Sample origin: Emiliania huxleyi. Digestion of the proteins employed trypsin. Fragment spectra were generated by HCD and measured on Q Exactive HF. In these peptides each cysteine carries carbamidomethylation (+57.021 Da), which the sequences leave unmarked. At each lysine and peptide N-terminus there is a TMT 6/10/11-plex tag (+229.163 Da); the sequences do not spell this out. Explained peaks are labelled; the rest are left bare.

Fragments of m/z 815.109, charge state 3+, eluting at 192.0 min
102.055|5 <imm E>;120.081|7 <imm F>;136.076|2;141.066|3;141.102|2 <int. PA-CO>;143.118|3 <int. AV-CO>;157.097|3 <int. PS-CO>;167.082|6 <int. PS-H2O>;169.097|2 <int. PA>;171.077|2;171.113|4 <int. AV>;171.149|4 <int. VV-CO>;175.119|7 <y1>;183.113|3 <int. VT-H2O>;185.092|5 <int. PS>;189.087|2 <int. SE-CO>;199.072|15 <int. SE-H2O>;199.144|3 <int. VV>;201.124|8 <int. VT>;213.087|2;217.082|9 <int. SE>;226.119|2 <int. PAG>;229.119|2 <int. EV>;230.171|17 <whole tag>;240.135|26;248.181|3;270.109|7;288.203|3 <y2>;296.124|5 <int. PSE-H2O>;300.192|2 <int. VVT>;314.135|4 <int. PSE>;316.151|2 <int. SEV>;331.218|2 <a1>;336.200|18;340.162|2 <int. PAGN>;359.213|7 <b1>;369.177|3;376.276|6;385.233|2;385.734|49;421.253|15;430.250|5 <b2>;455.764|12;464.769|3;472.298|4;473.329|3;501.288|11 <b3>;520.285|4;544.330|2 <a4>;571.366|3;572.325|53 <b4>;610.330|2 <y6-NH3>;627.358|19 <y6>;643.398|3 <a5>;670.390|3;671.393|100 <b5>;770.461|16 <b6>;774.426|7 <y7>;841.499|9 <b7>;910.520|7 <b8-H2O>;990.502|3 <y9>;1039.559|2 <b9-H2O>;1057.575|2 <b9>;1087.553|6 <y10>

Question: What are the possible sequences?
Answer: {"EAAAVVASEVVTPSEFPAGNLR": "confident, 99%"}

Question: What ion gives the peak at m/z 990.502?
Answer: At m/z 990.502 the ion is y9, which denotes the last 9 residues (SEFPAGNLR), charge 1+.

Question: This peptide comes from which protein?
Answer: Acetyl-coenzyme A synthetase (EMIHUDRAFT_451133, R1CA29), residues 40 to 61.

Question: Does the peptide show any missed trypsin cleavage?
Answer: Missed cleavages: none.

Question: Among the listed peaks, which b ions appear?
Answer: b1, b2, b3, b4, b5, b6, b7 and b9.